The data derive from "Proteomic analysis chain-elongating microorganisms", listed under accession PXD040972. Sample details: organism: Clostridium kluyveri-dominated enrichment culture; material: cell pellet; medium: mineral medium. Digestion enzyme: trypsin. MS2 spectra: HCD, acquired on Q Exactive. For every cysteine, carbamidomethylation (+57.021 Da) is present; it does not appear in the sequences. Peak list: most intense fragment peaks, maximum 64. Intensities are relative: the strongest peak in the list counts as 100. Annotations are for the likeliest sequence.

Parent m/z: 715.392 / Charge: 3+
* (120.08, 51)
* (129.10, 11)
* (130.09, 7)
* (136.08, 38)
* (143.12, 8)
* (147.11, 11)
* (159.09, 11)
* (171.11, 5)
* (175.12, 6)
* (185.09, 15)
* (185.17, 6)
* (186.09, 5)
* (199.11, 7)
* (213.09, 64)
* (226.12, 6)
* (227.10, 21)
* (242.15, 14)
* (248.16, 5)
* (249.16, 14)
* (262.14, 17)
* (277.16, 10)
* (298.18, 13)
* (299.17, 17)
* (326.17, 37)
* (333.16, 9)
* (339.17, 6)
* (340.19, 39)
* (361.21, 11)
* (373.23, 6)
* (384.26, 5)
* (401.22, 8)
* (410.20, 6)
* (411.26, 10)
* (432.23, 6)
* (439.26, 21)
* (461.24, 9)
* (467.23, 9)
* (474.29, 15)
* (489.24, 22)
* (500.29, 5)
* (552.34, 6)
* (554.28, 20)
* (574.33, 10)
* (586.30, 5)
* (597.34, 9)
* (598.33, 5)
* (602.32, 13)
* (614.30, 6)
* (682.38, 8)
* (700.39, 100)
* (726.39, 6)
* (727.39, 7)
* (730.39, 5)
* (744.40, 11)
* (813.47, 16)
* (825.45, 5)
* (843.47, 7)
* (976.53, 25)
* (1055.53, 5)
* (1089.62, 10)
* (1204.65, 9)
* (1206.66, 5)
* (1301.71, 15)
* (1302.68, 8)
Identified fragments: y1+ 147.11, y2+ 262.14, y3+ 361.21, y4+ 474.29, y6+ 700.39, y7+ 813.47, y8+ 976.53, y9+ 1089.62, y10+ 1204.65, y11+ 1301.71, b2+ 242.15, b3+ 299.17, b7+ 597.34, b8+ 744.40, b9+ 843.47, y1-H2O+ 129.10, y1-NH3+ 130.09, y5-NH3+ 586.30, y6-H2O+ 682.38, b8-H2O+ 726.39, b9-H2O+ 825.45, int(GI-CO) 143.12, int(GI) 171.11, int(PD-CO) 185.09, int(QG) 186.09, int(PE-CO) 199.11, int(PD) 213.09, int(PE) 227.10, int(IY-CO) 249.16, int(IY) 277.16, int(PDI) 326.17, int(GAGF) 333.16, int(IPE) 340.19, int(GFVP) 401.22, int(PELV) 439.26, int(PDIY) 489.24, int(PELVD) 554.28, imm. F 120.08, imm. Y 136.08
Peptide call: IQGIGAGFVPDIYIPELVDK
ID confidence: 99%
Formula: C101H158N22O29
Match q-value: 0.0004
Neutral mass: 2143.154 Da